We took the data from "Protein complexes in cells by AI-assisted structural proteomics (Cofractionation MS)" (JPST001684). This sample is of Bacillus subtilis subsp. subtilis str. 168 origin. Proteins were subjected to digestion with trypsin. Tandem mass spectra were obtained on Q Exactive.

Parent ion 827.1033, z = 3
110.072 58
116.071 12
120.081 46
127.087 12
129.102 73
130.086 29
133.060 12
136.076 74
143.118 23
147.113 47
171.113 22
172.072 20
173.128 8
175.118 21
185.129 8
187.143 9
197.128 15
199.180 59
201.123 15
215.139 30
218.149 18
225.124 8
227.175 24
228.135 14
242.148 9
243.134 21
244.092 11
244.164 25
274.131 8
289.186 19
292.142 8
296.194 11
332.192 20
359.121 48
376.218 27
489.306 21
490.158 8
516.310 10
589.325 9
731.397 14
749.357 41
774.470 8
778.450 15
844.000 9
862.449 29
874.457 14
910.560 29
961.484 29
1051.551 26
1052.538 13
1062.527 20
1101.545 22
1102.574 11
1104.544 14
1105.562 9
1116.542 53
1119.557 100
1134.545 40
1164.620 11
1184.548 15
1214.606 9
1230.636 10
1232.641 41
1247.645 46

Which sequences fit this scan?
KGDFMGILNGTIIGTSE[Methyl]NQLSAAK - 90%

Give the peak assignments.
1119.557 y_11 | 129.102 y_1-H2O | 199.180 internal IL-CO | 1116.542 b_11-H2O | 147.113 y_1 | 120.081 F immonium | 1247.645 b_12 | 1232.641 y_12 | 749.357 b_7 | 1134.545 b_11 | 215.139 internal TI | 961.484 y_9 | 862.449 b_8 | 130.086 y_1-NH3 | 376.218 y_4 | 227.175 internal IL | 143.118 internal GI-CO | 1101.545 y_11-H2O | 171.113 internal GI | 489.306 y_5 | 172.072 internal NG | 1062.527 y_10 | 289.186 y_3 | 218.149 y_2 | 197.128 internal TI-H2O | 201.123 y_2-NH3 | 228.135 internal LN | 731.397 y_7 | 874.457 y_8 | 1052.538 b_20++ | 1230.636 b_12-NH3 | 187.143 internal TI-CO | 242.148 internal QL

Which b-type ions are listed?
b7, b8, b11, b12 and b20.

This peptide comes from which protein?
Protein YloV (yloV, O34751), residues 470 to 493.

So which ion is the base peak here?
mz=1119.557; ion=y_11; description=the last 11 residues (GTSENQLSAAK), charge 1+